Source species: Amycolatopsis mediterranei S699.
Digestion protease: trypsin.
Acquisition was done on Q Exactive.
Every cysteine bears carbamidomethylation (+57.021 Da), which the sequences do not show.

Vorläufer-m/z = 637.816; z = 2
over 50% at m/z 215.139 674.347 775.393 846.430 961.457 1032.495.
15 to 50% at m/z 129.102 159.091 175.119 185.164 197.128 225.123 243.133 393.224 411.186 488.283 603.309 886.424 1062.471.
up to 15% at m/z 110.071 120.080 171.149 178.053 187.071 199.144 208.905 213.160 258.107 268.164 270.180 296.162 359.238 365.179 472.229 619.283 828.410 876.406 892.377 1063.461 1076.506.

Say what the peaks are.
y1 +R (175.119) | y3 +AI (359.238) | y4 +E (488.283) | y5 +D (603.309) | y6 +A (674.347) | y7 +T (775.393) | y8 +A (846.430) | y9 +D (961.457) | y10 +A (1032.495) | b2 +EL (243.133) | y9-H2O^2 (472.229) | b2-H2O (225.123) | b3-H2O (296.162) | b4-H2O (411.186) | a2 (215.139) | internal-AD (187.071) | internal-ADA (258.107)

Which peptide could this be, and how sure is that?
* ELADATADEAIR, 0.99